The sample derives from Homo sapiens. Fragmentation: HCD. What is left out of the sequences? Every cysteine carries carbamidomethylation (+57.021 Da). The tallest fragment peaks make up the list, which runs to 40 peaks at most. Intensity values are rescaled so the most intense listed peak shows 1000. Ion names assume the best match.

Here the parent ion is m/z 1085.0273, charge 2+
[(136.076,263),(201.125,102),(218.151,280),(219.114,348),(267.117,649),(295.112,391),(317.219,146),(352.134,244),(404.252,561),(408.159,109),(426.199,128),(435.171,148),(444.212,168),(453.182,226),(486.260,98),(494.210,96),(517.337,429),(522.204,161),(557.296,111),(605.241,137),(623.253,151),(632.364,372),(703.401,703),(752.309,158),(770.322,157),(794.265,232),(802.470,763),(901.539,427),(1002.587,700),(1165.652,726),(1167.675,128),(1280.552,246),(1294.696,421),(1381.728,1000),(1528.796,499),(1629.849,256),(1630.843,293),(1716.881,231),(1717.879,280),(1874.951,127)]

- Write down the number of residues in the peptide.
  Residues: 20.

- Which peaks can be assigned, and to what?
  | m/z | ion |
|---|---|
| 136.076 | imm(Y) |
| 201.125 | y2-17 |
| 218.151 | y2 |
| 267.117 | a2 |
| 295.112 | b2 |
| 317.219 | y3 |
| 352.134 | b3 |
| 404.252 | y4 |
| 435.171 | b4-18 |
| 453.182 | b4 |
| 517.337 | y5 |
| 522.204 | b5-18 |
| 623.253 | b6-18 |
| 632.364 | y6 |
| 703.401 | y7 |
| 770.322 | b7-18 |
| 802.470 | y8 |
| 901.539 | y9 |
| 1002.587 | y10 |
| 1165.652 | y11 |
| 1294.696 | y12 |
| 1381.728 | y13 |
| 1528.796 | y14 |
| 1629.849 | y15 |
| 1630.843 | y15 13C |
| 1716.881 | y16 |
| 1717.879 | y16 13C |
| 1874.951 | y18 |

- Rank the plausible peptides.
  YMGTSTFSEYTVVADISVAK, probability 99%